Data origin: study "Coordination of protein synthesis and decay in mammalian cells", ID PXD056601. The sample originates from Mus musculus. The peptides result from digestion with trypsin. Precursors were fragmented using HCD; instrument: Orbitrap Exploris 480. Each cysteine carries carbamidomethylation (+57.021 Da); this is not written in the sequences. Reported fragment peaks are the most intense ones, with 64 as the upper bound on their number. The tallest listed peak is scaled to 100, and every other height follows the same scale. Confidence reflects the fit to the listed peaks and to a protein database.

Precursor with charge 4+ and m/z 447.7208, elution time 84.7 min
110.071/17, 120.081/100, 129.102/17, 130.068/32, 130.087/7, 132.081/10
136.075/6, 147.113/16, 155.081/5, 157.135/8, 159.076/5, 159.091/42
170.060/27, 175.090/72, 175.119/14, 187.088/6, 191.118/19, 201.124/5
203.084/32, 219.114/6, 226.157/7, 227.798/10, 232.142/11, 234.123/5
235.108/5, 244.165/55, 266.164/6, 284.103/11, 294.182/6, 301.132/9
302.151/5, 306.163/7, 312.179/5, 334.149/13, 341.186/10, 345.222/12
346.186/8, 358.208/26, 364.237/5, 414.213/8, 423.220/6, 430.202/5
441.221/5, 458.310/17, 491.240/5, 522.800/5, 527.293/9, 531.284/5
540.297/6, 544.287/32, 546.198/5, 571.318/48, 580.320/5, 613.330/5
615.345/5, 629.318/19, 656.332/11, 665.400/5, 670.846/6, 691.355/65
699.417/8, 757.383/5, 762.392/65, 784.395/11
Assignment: WNFDFQNHKPLEGR [99%]
Formula: C82H114N24O22 | Calculated mass: 1786.8540 Da | Bond coverage: 7 of 13 | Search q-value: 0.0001 | From protein: Cyclin-dependent kinase inhibitor 1B (Cdkn1b, P46414) | Position in protein: 60-73 | Taxon: Mus musculus | Measured neutral mass: 1786.854 Da | Stretches of unproven order: W1-N2, F5-H8, P10-E12
Interpreted peaks: 110.071 (H immonium) | 120.081 (F immonium) | 159.091 (W immonium) | 175.119 (y1) | 232.142 (y2) | 284.103 (b2-17) | 301.132 (b2) | 531.284 (y9-17^2+) | 546.198 (b4-17) | 571.318 (y5) | 613.330 (y10^2+) | 670.846 (y11^2+) | 699.417 (y6)
Likely co-fragmented peptide: RQELEQVLGIR [z=3] - 414.213 (b3) | 458.310 (y4) | 527.293 (b4) | 784.395 (b6)